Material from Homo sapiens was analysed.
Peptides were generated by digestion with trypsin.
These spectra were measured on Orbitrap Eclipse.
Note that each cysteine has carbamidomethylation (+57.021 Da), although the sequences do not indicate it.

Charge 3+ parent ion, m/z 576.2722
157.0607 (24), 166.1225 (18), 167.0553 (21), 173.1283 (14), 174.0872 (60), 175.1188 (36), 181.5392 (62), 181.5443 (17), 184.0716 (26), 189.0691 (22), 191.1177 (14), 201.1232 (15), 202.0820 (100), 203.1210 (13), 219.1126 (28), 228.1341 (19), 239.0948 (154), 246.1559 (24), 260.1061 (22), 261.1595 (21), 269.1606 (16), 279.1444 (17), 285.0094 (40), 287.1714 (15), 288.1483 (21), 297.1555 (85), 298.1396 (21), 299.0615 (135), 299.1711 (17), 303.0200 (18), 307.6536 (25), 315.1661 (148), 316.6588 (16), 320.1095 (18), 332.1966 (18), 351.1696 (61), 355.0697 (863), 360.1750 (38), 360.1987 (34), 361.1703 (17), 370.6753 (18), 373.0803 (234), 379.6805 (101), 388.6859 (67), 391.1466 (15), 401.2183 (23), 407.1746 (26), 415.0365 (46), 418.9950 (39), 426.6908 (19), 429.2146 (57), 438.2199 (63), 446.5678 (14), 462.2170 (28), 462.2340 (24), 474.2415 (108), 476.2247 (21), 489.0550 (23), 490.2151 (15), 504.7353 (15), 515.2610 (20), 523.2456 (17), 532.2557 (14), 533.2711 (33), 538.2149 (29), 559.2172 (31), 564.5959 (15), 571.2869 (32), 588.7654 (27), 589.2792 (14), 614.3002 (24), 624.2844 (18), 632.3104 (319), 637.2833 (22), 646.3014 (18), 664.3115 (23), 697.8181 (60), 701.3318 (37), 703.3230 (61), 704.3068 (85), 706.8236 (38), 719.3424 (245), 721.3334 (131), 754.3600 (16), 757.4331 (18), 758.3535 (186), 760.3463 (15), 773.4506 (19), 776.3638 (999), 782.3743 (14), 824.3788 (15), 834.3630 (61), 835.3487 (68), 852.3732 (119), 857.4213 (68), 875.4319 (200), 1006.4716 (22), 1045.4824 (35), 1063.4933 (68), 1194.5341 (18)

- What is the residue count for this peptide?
  Number of residues: 17.

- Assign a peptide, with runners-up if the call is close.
  #1 NSIFAMGMVGSGTNNAR | 0.99

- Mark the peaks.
  175.1188 y1+ +R
246.1559 y2+ +A
360.1987 y3+ +N
474.2415 y4+ +N
288.1483 y5++ +T
632.3104 y6+ +G
316.6588 y6++
719.3424 y7+ +S
360.1750 y7++
776.3638 y8+ +G
388.6859 y8++
875.4319 y9+ +V
438.2199 y9++
1006.4716 y10+ +M
1063.4933 y11+ +G
532.2557 y11++
1194.5341 y12+ +M
706.8236 y14++ +FA
202.0820 b2+ +NS
315.1661 b3+ +I
462.2340 b4+ +F
533.2711 b5+ +A
664.3115 b6+ +M
721.3334 b7+ +G
852.3732 b8+ +M
279.1444 y5-H2O++
614.3002 y6-H2O+
307.6536 y6-H2O++
701.3318 y7-H2O+
351.1696 y7-H2O++
758.3535 y8-H2O+
379.6805 y8-H2O++
857.4213 y9-H2O+
429.2146 y9-H2O++
1045.4824 y11-H2O+
523.2456 y11-H2O++
588.7654 y12-H2O++
624.2844 y13-H2O++
697.8181 y14-H2O++
754.3600 y15-H2O++
184.0716 b2-H2O+
297.1555 b3-H2O+
298.1396 b3-NH3+
515.2610 b5-H2O+
646.3014 b6-H2O+
703.3230 b7-H2O+
704.3068 b7-NH3+
834.3630 b8-H2O+
835.3487 b8-NH3+
174.0872 a2+
287.1714 a3+
824.3788 a8+
173.1283 int(SI-CO)
189.0691 int(MG)
191.1177 int(FA-CO)
201.1232 int(SI)
219.1126 int(FA)
260.1061 int(AMG)
261.1595 int(IF)
320.1095 int(MGM)
332.1966 int(IFA)
391.1466 int(AMGM)
407.1746 int(FAMG)

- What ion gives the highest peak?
  It is y8+ at m/z 776.3638: the last 8 residues (GSGTNNAR), charge 1+.

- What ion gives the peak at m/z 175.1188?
  What appears at m/z 175.1188 is y1+, namely the last residue (R), charge 1+.

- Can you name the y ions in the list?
  y1, y2, y3, y4, y5, y6, y7, y8, y9, y10, y11, y12 and y14.

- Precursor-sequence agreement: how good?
  Against the calculated m/z of 576.2715, the error is +1.2 ppm.